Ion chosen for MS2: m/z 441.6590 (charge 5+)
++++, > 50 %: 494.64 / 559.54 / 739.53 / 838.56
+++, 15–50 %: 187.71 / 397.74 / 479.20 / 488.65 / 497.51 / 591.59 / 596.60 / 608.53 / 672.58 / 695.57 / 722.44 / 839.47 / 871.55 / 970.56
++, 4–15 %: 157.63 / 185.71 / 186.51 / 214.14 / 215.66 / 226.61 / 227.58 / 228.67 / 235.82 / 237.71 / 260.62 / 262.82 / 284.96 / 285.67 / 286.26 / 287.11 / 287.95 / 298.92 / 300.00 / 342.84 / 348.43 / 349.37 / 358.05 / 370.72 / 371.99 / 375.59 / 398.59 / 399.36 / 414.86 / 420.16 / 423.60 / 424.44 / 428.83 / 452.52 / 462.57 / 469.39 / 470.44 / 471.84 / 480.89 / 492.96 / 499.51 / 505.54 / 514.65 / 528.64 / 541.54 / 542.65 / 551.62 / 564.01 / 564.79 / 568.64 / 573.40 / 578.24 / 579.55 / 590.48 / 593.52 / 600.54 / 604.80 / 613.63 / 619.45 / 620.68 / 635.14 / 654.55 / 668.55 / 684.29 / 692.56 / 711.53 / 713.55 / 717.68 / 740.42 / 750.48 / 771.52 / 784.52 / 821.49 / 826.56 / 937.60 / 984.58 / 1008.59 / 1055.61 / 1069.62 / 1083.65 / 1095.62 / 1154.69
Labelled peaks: 494.64 is y4; 608.53 is y5 +N; 739.53 is y6 +M; 838.56 is y7 +V; 420.16 is y7^2+; 937.60 is y8 +V; 469.39 is y8^2+; 1008.59 is y9 +A; 1095.62 is y10 +S; 717.68 is y13^2+ +PKL; 528.64 is b5; 771.52 is b7 +KD; 423.60 is b12^3+; 684.29 is b13^2+ +V; 722.44 is y6-NH3; 740.42 is y6 isotope
Assignment: VLALMKDPKLSAVVMNPHIK
Confidence: 99%
Other candidates: none
PTMs: none
Calculated monoisotopic mass: 2203.2585 Da
Mass error: +0.1 ppm
Share of listed intensity explained: 30%
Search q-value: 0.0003
From protein: Oligomycin sensitivity conferral protein (ATP5PO, A0ABM5FXS5)
Protein positions: 63-82
Organism: Pogona vitticeps
Measured neutral mass: 2203.259 Da
Residues whose order the peaks leave open: V1-M5, K6-D7, P8-L10, P17-K20

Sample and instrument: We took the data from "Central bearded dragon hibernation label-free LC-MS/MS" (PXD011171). The sample was taken from Pogona vitticeps. Proteolysis: trypsin. The spectra were recorded on Orbitrap Fusion Lumos. The fragment scans are low resolution (about ±0.5 m/z).